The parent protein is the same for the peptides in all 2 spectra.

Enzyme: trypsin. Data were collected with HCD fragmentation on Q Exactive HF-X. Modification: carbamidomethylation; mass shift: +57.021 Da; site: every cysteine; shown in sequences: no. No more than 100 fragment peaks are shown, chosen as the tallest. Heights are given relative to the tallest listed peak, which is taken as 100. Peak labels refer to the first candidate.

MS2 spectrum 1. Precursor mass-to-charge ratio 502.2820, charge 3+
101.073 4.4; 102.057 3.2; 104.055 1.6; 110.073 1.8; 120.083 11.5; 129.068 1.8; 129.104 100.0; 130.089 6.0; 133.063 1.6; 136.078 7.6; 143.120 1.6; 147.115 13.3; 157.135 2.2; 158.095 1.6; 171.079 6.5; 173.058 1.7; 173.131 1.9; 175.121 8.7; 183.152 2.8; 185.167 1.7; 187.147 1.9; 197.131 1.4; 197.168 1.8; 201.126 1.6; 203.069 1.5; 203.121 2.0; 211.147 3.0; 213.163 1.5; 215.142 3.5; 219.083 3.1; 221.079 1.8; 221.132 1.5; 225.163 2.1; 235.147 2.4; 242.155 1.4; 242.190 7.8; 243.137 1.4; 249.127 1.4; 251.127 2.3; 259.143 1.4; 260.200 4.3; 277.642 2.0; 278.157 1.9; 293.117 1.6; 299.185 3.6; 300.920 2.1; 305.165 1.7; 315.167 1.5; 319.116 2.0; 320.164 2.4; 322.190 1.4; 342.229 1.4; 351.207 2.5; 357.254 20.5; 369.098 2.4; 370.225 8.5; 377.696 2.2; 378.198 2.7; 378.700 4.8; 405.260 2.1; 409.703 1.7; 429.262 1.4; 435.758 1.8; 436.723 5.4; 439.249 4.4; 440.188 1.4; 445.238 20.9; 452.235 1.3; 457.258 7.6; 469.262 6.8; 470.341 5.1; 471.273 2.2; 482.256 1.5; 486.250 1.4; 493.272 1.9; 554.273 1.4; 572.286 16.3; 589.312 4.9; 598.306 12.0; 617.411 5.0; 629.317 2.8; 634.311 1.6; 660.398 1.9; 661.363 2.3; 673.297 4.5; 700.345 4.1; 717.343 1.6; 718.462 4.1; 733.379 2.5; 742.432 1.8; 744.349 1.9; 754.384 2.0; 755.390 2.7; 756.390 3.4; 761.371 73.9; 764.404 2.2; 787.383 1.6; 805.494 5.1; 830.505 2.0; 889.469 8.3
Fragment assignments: 147.115: y1 | 260.200: y2 | 357.254: y3 | 470.341: y4 | 617.411: y5 | 718.462: y6 | 805.494: y7 | 299.185: b3 | 370.225: b4 | 457.258: b5 | 572.286: b6 | 700.345: b7 | 787.383: b8 | 129.104: y1-H2O | 130.089: y1-NH3 | 439.249: b5-H2O | 554.273: b6-H2O | 277.642: b6-H2O²⁺ | 342.229: a4 | 429.262: a5 | 101.073: imm. Q | 120.083: imm. F
Potential peptides: {"RAAASDQSTFLPLK": "99%"}
Probable co-eluting peptide: IKYEFFR (2+), giving 175.121: y1 | 242.190: b2 | 322.190: y2 | 469.262: y3 | 598.306: y4 | 761.371: y5 | 889.469: y6

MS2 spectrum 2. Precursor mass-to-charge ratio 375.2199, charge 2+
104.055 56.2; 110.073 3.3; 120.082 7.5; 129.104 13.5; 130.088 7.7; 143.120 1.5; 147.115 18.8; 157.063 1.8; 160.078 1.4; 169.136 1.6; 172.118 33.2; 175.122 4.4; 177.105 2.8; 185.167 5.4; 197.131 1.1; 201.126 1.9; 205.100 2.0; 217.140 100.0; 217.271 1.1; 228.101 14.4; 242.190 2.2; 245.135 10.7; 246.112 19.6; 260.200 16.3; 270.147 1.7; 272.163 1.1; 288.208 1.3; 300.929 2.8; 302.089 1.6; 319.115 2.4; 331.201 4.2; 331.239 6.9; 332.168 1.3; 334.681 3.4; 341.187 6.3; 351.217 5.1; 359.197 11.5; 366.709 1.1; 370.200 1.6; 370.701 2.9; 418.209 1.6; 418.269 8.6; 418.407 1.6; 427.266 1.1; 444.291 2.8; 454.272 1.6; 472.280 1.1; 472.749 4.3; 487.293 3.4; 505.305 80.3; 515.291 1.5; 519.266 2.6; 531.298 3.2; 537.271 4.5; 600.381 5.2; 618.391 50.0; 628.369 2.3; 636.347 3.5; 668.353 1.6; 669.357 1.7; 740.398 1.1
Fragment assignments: 147.115: y1 | 260.200: y2 | 331.239: y3 | 418.269: y4 | 505.305: y5 | 618.391: y6 | 245.135: b2 | 332.168: b3 | 129.104: y1-H2O | 130.088: y1-NH3 | 242.190: y2-H2O | 201.126: y4-NH3²⁺ | 487.293: y5-H2O | 600.381: y6-H2O | 217.140: a2 | 366.709: precursor-NH3²⁺ | 228.101: int. SSA-H2O | 246.112: int. SSA | 272.163: int. SAL | 359.197: int. LSSA | 104.055: imm. M
Potential peptides: {"MLSSALK": "99%"}

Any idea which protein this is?
Protein translocase subunit SecY (secY, A0AAW9JRQ6, Carnobacterium maltaromaticum).

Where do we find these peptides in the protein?
MLSSALK (4-10), RAAASDQSTFLPLK (248-261).

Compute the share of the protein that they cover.
Of 430 residues, they cover 21 (5%).